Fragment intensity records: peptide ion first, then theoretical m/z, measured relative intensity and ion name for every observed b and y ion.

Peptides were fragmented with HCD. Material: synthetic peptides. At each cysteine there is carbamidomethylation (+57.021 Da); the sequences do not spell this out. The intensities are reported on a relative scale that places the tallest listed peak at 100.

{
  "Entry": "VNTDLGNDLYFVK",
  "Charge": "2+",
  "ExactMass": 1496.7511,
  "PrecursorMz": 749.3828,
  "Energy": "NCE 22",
  "peaks": [[147.113, 32, "y1"], [214.119, 81, "b2"], [246.181, 22, "y2"], [315.166, 26, "b3"], [393.250, 37, "y3"], [430.193, 34, "b4"], [534.790, 4, "y9^2"], [543.277, 35, "b5"], [556.313, 21, "y4"], [592.303, 1, "y10^2"], [600.299, 5, "b6"], [642.827, 27, "y11^2"], [669.397, 9, "y5"], [699.849, 20, "y12^2"], [714.342, 3, "b7"], [784.424, 10, "y6"], [829.369, 3, "b8"], [898.467, 15, "y7"], [942.453, 5, "b9"], [955.488, 100, "y8"], [1068.572, 33, "y9"], [1105.516, 5, "b10"], [1183.599, 29, "y10"], [1252.584, 4, "b11"], [1284.647, 52, "y11"], [1351.653, 6, "b12"], [1398.690, 3, "y12"]]
}

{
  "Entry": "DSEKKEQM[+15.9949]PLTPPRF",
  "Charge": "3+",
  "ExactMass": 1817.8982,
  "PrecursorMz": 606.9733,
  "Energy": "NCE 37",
  "peaks": [[166.086, 3, "y1"], [203.066, 15, "b2"], [258.650, 9, "y4^2"], [322.187, 5, "y2"], [332.109, 2, "b3"], [359.174, 1, "b6^2"], [414.242, 6, "y7^2"], [419.240, 14, "y3"], [423.204, 2, "b7^2"], [460.204, 2, "b4"], [496.721, 4, "b8^2"], [516.293, 100, "y4"], [545.248, 2, "b9^2"], [588.299, 9, "b5"], [601.790, 1, "b10^2"], [617.341, 95, "y5"], [717.341, 4, "b6"], [730.425, 21, "y6"], [744.406, 3, "y12^2"], [827.477, 82, "y7"], [845.400, 4, "b7"], [974.513, 2, "y8"], [992.435, 4, "b8"]]
}

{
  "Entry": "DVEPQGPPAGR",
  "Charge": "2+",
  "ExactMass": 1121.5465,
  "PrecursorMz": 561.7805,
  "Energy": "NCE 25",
  "peaks": [[175.119, 1, "y1"], [215.103, 15, "b2"], [232.140, 1, "y2"], [249.145, 1, "y5^2"], [277.656, 1, "y6^2"], [303.178, 1, "y3"], [341.685, 2, "y7^2"], [344.145, 9, "b3"], [390.212, 100, "y8^2"], [400.230, 2, "y4"], [441.198, 1, "b4"], [454.733, 7, "y9^2"], [497.283, 10, "y5"], [554.305, 16, "y6"], [569.257, 1, "b5"], [626.278, 2, "b6"], [682.363, 3, "y7"], [779.416, 37, "y8"], [891.421, 1, "b9"], [908.458, 4, "y9"]]
}

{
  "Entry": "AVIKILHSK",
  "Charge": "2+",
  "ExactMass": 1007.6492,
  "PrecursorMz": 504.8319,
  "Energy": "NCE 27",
  "peaks": [[147.113, 10, "y1"], [171.113, 43, "b2"], [234.145, 40, "y2"], [284.197, 11, "b3"], [363.237, 16, "y6^2"], [371.204, 23, "y3"], [388.263, 10, "b7^2"], [412.292, 4, "b4"], [419.779, 100, "y7^2"], [431.779, 12, "b8^2"], [469.313, 16, "y8^2"], [484.288, 26, "y4"], [525.376, 16, "b5"], [597.372, 57, "y5"], [638.460, 14, "b6"], [725.467, 65, "y6"], [775.519, 26, "b7"], [838.551, 55, "y7"], [862.551, 10, "b8"], [937.619, 1, "y8"]]
}

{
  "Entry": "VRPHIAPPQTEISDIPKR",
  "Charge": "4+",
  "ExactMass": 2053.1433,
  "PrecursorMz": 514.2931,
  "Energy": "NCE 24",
  "peaks": [[175.119, 1, "y1"], [200.637, 1, "y3^2"], [245.648, 4, "b4^2"], [256.177, 2, "b2"], [257.179, 4, "y4^2"], [302.190, 18, "b5^2"], [314.692, 1, "y5^2"], [332.863, 1, "b9^3"], [337.708, 48, "b6^2"], [358.208, 5, "y6^2"], [366.545, 1, "b10^3"], [386.235, 8, "b7^2"], [400.267, 8, "y3"], [409.560, 2, "b11^3"], [414.751, 6, "y7^2"], [428.570, 2, "y11^3"], [434.761, 1, "b8^2"], [447.254, 1, "b12^3"], [460.921, 100, "y12^3"], [476.265, 1, "b13^3"], [479.272, 2, "y8^2"], [484.600, 5, "y13^3"], [490.288, 19, "b4"], [498.791, 8, "b9^2"], [513.351, 6, "y4"], [522.295, 1, "y14^3"], [529.796, 3, "y9^2"], [549.314, 3, "b10^2"], [593.825, 1, "y10^2"], [600.332, 2, "y16^3"], [603.373, 6, "b5"], [613.836, 19, "b11^2"], [628.378, 4, "y5"], [642.351, 21, "y11^2"], [670.378, 2, "b12^2"], [674.410, 39, "b6"], [690.878, 70, "y12^2"], [715.410, 12, "y6"], [726.396, 11, "y13^2"], [771.407, 6, "b14^2"], [782.938, 1, "y14^2"], [828.494, 5, "y7"], [957.536, 1, "y8"], [1058.584, 1, "y9"]]
}

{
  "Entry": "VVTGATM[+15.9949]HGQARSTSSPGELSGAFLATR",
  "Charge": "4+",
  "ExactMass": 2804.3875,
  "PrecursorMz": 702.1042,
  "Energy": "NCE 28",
  "peaks": [[175.119, 9, "y1"], [199.144, 21, "b2"], [276.167, 9, "y2"], [300.192, 3, "b3"], [304.182, 2, "y5^2"], [347.204, 23, "y3"], [411.727, 2, "y8^2"], [460.288, 30, "y4"], [468.269, 3, "y9^2"], [535.258, 3, "b11^2"], [607.356, 43, "y5"], [609.828, 3, "y12^2"], [624.295, 5, "b19^3"], [661.990, 2, "b20^3"], [676.333, 3, "b7"], [678.393, 17, "y6"], [691.001, 3, "b21^3"], [707.349, 2, "b14^2"], [735.415, 65, "y7"], [747.383, 2, "y15^2"], [750.865, 2, "b15^2"], [782.710, 2, "b24^3"], [793.389, 4, "y23^3"], [794.381, 19, "b16^2"], [813.392, 4, "b8"], [817.068, 4, "y24^3"], [822.447, 67, "y8"], [842.907, 2, "b17^2"], [869.758, 16, "y26^3"], [870.414, 12, "b9"], [871.418, 18, "b18^2"], [904.469, 11, "y18^2"], [935.531, 10, "y9"], [935.939, 100, "b19^2"], [968.498, 3, "y19^2"], [992.481, 14, "b20^2"], [997.008, 3, "y20^2"], [1035.997, 2, "b21^2"], [1064.508, 7, "b22^2"], [1065.538, 6, "y21^2"], [1100.027, 8, "b23^2"], [1121.595, 2, "y11"], [1173.561, 2, "b24^2"]]
}

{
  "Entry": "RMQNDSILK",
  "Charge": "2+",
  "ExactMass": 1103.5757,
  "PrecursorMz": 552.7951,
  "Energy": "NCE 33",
  "peaks": [[147.113, 85, "y1"], [260.197, 55, "y2"], [366.658, 9, "b6^2"], [460.313, 13, "y4"], [645.277, 49, "b5"], [732.309, 87, "b6"], [845.393, 100, "b7"], [948.482, 5, "y8"], [958.477, 49, "b8"]]
}

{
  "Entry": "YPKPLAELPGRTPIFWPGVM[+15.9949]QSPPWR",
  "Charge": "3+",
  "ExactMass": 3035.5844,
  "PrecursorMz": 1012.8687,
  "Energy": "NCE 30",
  "peaks": [[175.119, 7, "y1"], [261.123, 37, "b2"], [389.218, 68, "b3"], [486.271, 5, "b4"], [555.304, 19, "y4"], [585.790, 31, "y10^2"], [599.355, 7, "b5"], [642.336, 6, "y5"], [670.392, 7, "b6"], [678.830, 6, "y11^2"], [767.443, 3, "b14^2"], [770.394, 6, "y6"], [799.435, 6, "b7"], [840.977, 7, "b15^2"], [912.519, 13, "b8"], [917.430, 4, "y7"], [934.017, 12, "b16^2"], [1060.588, 4, "b19^2"], [1063.044, 24, "y18^2"], [1073.520, 4, "y9"], [1119.586, 17, "y19^2"], [1170.572, 29, "y10"], [1184.107, 12, "y20^2"], [1219.625, 15, "y21^2"], [1276.168, 5, "y22^2"], [1324.694, 100, "y23^2"], [1388.741, 10, "y24^2"]]
}

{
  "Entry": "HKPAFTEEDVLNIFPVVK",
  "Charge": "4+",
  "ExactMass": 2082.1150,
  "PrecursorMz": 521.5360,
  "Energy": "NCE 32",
  "peaks": [[147.113, 8, "y1"], [221.655, 5, "y4^2"], [246.181, 17, "y2"], [266.161, 7, "b2"], [295.189, 3, "y5^2"], [345.250, 3, "y3"], [406.208, 4, "b7^2"], [434.251, 1, "b4"], [442.302, 60, "y4"], [470.730, 5, "b8^2"], [528.243, 100, "b9^2"], [572.342, 3, "y10^2"], [577.777, 42, "b10^2"], [581.319, 3, "b5"], [589.371, 41, "y5"], [634.320, 10, "b11^2"], [646.344, 1, "b17^3"], [691.341, 11, "b12^2"], [702.455, 15, "y6"], [747.883, 1, "b13^2"], [811.410, 2, "b7"], [816.498, 27, "y7"], [929.582, 1, "y8"], [940.452, 1, "b8"], [1055.479, 12, "b9"], [1154.548, 4, "b10"]]
}

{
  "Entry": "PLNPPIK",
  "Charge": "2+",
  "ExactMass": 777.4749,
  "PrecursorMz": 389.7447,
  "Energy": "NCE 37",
  "peaks": [[147.113, 38, "y1"], [211.144, 34, "b2"], [260.197, 9, "y2"], [325.187, 34, "b3"], [357.250, 36, "y3"], [422.240, 46, "b4"], [454.302, 100, "y4"], [519.293, 5, "b5"], [568.345, 13, "y5"], [681.429, 7, "y6"]]
}

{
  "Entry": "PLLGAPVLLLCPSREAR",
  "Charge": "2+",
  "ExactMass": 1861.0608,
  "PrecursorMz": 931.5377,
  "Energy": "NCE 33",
  "peaks": [[175.119, 78, "y1"], [211.144, 100, "b2"], [246.156, 85, "y2"], [324.228, 19, "b3"], [381.250, 18, "b4"], [452.287, 56, "b5"], [705.898, 55, "y12^2"], [769.927, 13, "y14^2"], [826.469, 42, "y15^2"], [875.415, 11, "y7"], [1410.789, 47, "y12"]]
}